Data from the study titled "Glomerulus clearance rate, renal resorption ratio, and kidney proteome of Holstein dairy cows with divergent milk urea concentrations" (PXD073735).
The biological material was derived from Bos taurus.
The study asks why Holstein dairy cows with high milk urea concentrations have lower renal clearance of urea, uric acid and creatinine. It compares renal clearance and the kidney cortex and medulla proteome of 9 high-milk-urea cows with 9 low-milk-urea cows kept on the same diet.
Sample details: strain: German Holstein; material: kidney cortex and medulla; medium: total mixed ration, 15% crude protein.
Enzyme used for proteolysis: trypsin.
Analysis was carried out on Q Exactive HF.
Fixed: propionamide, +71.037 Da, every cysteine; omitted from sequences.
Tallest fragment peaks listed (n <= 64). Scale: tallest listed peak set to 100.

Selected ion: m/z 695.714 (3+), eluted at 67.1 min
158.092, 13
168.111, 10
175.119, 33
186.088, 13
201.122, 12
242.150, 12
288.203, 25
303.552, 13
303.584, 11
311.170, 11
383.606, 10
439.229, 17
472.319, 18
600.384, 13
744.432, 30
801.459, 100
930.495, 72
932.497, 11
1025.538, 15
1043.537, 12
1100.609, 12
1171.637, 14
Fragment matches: 158.092 -> a3, 175.119 -> y1, 186.088 -> b3, 201.122 -> int TV, 242.150 -> int QL, 288.203 -> y2, 439.229 -> b6-H2O, 472.319 -> y4, 600.384 -> y5, 744.432 -> y7, 801.459 -> y8, 930.495 -> y9, 1100.609 -> y11, 1171.637 -> y12
Rank 1: AGGATVLSGSIAGLEGGSQLALR (probable, 90%)
Calculated mass: 2084.1226 Da | Matched intensity: 81% | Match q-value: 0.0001 | Protein match: Unconventional myosin-XVIIIa (MYO18A, A0AAA9S813) | Location: 985-1007 | Protein's organism: Bos taurus | Stretches of unproven order: A1-G3, A4-I11, G13-L14, G17-S18, L20-A21